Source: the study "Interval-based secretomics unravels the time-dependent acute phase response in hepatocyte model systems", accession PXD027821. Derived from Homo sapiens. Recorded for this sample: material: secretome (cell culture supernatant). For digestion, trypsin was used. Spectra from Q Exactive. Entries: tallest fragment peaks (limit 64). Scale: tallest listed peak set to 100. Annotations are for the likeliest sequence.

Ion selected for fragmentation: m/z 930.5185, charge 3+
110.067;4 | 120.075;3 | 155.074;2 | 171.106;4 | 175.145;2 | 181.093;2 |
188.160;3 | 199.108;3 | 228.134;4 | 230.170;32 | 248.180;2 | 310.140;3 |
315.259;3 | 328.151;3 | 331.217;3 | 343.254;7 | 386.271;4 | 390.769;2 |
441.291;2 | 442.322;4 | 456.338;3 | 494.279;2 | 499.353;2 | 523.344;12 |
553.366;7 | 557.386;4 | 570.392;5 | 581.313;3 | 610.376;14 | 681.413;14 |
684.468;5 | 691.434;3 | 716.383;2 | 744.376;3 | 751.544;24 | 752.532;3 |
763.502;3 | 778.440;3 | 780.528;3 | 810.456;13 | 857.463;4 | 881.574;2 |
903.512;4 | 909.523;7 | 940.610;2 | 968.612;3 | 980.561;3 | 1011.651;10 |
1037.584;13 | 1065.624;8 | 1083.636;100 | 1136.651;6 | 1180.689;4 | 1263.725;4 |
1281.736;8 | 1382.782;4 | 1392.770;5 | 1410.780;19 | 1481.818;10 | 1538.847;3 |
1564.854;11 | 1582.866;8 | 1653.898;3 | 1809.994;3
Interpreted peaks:
ion	m/z
y(2)+ +FK(tmt)	523.344
y(3)+ +S	610.376
y(4)+ +A	681.413
y(5)+ +E	810.456
y(6)+ +V	909.523
y(7)+ +A	980.561
y(8)+ +G	1037.584
y(9)+ +V	1136.651
b(1)+ +(tmt)-R	386.271
b(2)+ +L	499.353
b(3)+ +A	570.392
b(5)+ +PI	780.528
b(5)++	390.769
b(6)+ +T	881.574
b(6)++	441.291
b(7)+ +S	968.612
b(8)+ +D	1083.636
b(9)+ +P	1180.689
b(10)+ +T	1281.736
b(11)+ +E	1410.780
b(12)+ +A	1481.818
b(13)+ +T	1582.866
b(14)+ +A	1653.898
b(16)+ +VG	1809.994
b(3)-NH3+	553.366
b(5)-NH3+	763.502
b(8)-H2O+	1065.624
b(10)-H2O+	1263.725
b(11)-H2O+	1392.770
b(13)-H2O+	1564.854
a(5)+	752.532
a(7)+	940.610
a(11)+	1382.782
internal PT	199.108
internal AVG	228.134
internal PTE-H2O	310.140
internal PTE	328.151
intact tag	230.170
Peptide call: (tmt)-RLAPITSDPTEATAVGAVEASFK(tmt)
Certainty: 99%
Modifications: a TMT 6/10/11-plex tag on the N-terminus and a TMT 6/10/11-plex tag on K23
Mass error: -1.4 ppm
Cleavages seen: 20 of 22
Residues whose order the peaks leave open: P4-I5, F22-K23